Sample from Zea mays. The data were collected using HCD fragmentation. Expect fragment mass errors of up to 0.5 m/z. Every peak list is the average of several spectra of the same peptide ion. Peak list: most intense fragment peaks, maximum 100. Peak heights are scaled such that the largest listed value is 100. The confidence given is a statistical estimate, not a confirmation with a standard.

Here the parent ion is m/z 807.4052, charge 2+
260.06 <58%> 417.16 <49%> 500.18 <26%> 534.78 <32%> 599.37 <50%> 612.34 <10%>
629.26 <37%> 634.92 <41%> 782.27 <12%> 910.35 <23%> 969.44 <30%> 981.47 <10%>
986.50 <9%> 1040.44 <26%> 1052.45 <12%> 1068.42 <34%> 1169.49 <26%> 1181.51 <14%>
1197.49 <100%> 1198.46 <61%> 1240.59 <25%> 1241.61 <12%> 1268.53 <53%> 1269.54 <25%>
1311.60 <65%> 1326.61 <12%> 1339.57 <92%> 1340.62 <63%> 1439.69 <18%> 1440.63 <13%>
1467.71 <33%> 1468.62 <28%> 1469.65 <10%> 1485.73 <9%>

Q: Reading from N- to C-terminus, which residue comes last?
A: Lysine (K).

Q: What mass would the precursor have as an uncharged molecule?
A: Take the m/z, subtract 1.00728, multiply what remains by 2, and you get 1612.796 Da.

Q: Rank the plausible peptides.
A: TWQGRPENVEAAQK
Conf.: very strong

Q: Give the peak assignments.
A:
| m/z | ion |
|---|---|
| 260.06 | a2 |
| 417.16 | y4 |
| 534.78 | b9^2+ |
| 599.37 | b10^2+ |
| 612.34 | b5-17 |
| 629.26 | b5 |
| 634.92 | b11^2+ |
| 969.44 | b8 |
| 1040.44 | a9 |
| 1068.42 | b9 |
| 1169.49 | a10 |
| 1181.51 | y11-17 |
| 1197.49 | b10 |
| 1240.59 | a11 |
| 1268.53 | b11 |
| 1269.54 | b11 iso1 |
| 1326.61 | y12 |
| 1339.57 | b12 |
| 1340.62 | b12 iso1 |
| 1439.69 | a13 |
| 1467.71 | b13 |
| 1468.62 | b13 iso1 |

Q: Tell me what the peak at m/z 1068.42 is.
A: m/z 1068.42 = b9; the first 9 residues (TWQGRPENV), charge 1+.

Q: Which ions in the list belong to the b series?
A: b5, b8, b9, b10, b11, b12 and b13.

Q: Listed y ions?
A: y4 and y12.

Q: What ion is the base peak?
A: m/z 1197.49 represents b10, namely the first 10 residues (TWQGRPENVE), charge 1+.